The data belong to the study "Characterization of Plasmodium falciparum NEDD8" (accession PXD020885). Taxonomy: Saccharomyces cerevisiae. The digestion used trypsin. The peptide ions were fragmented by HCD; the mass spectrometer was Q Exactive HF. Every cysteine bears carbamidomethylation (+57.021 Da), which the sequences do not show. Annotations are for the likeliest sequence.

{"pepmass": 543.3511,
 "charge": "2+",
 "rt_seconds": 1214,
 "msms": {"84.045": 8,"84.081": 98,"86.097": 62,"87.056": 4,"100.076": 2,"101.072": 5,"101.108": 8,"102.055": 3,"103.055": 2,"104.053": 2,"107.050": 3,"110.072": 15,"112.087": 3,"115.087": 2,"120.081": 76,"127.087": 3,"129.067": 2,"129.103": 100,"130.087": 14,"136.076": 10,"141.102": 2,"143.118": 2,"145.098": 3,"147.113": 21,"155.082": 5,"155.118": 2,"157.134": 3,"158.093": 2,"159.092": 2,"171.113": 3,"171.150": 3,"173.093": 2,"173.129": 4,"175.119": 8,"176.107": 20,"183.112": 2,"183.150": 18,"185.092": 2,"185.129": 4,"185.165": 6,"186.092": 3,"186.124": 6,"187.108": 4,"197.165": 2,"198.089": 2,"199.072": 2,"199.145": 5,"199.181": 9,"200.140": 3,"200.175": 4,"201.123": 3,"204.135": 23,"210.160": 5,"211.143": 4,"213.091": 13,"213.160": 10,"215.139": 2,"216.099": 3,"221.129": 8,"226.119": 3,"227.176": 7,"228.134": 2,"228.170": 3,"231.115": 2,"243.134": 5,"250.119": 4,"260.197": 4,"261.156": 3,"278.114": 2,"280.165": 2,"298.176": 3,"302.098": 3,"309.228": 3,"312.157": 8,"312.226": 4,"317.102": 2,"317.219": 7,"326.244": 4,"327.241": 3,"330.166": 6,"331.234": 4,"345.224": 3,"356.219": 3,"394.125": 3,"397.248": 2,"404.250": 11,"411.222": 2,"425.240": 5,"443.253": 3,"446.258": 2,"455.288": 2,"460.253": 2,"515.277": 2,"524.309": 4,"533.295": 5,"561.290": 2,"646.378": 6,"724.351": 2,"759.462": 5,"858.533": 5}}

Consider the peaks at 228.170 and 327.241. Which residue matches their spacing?
For a gap of 99.071, the match is valine (V), with residue mass 99.068.

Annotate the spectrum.
y1 = 147.11 | y2 = 204.14 | y3 = 317.22 | y4 = 404.25 | y5 = 533.30 | y6 = 646.38 | y7 = 759.46 | y8 = 858.53 | b2 = 228.17 | b3 = 327.24 | y1-H2O = 129.10 | y1-NH3 = 130.09 | y2-H2O = 186.12 | y2-NH3 = 187.11 | b2-H2O = 210.16 | b2-NH3 = 211.14 | b3-H2O = 309.23 | a1 = 101.11 | a2 = 200.18 | int. LES-H2O = 312.16 | int. VVI = 312.23 | int. VIL = 326.24 | int. LES = 330.17 | int. ILE = 356.22 | int. ILES = 443.25 | int. VILE = 455.29 | imm(E-H2O) = 84.05 | imm(K-NH3) = 84.08 | imm(L/I) = 86.10 | imm(E) = 102.06

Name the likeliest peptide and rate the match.
KVVILESIGK
Confidence: 99%

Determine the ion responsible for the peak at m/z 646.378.
mz=646.378; ion=y6; description=the last 6 residues (LESIGK), charge 1+

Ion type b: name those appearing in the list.
b2 and b3.

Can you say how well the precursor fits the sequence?
+1.9 ppm, based on a calculated m/z of 543.3501.